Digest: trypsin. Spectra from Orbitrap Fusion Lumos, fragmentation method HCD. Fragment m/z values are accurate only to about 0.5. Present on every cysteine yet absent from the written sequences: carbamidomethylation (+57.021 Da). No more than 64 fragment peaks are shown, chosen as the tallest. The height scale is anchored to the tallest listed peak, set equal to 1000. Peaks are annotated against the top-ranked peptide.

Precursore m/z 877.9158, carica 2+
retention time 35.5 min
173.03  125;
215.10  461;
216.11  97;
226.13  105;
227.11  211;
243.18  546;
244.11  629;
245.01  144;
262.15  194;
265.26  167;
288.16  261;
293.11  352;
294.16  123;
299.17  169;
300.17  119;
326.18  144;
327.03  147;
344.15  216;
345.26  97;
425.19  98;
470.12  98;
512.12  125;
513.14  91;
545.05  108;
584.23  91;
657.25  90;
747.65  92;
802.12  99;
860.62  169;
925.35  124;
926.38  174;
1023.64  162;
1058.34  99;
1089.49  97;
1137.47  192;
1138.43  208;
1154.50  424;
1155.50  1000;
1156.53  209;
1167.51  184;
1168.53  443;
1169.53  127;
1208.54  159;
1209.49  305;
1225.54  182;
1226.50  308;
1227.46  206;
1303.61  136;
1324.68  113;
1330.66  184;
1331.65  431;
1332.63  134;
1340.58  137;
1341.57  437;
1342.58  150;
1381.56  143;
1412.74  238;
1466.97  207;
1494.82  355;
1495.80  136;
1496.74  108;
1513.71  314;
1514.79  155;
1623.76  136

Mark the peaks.
y2 at 262.15; y3 at 425.19; y9 at 1154.50; y10 at 1225.54; y11 at 1340.58; b2 at 243.18; b3 at 344.15; b9 at 925.35; b11 at 1167.51; b12 at 1330.66; y2-H2O at 244.11; y9-NH3 at 1137.47; y10-NH3 at 1208.54; y14-H2O at 1623.76; b2-NH3 at 226.13; b3-H2O at 326.18; a2 at 215.10; b6-NH3 or b11^2 at 584.23

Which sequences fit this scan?
LETADAPARLEYYEN
Posterior probability: 0.99
Alternative assignments: -